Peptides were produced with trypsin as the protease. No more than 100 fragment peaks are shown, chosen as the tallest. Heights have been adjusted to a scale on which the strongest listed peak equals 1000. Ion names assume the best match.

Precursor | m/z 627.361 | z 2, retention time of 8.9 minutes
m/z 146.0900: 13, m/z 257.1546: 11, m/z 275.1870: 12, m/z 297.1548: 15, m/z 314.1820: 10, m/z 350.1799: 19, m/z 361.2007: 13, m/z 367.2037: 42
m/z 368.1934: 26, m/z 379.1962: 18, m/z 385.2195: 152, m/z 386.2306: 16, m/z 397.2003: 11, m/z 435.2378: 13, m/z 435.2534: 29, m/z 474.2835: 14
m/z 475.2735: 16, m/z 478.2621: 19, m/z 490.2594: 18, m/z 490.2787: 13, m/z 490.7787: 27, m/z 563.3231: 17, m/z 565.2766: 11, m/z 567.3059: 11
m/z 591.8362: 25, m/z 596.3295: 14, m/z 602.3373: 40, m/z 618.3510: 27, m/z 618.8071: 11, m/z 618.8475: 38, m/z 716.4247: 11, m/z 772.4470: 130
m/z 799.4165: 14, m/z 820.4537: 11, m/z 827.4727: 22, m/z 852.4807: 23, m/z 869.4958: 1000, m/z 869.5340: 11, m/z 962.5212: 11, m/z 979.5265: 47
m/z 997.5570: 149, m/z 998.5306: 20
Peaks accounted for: 314.1820 GKQ internal; 361.2007 y2+; 367.2037 b4-H2O+; 368.1934 b4-NH3+; 385.2195 b4+; 435.2534 y7++; 474.2835 y3+; 490.7787 y8-NH3++; 563.3231 y9++; 591.8362 y10++; 602.3373 y4+; 618.3510 p-H2O++; 618.8475 p-NH3++; 772.4470 y6+; 852.4807 y7-NH3+; 869.4958 y7+; 997.5570 y8+
Assignment: AGKQPGLQIWR
Reliability: 99%
Modified residues: none | Explained intensity: 82% | Cleavages seen: 8 of 10 | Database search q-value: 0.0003 | Order not shown by the fragments: G6-L7, W10-R11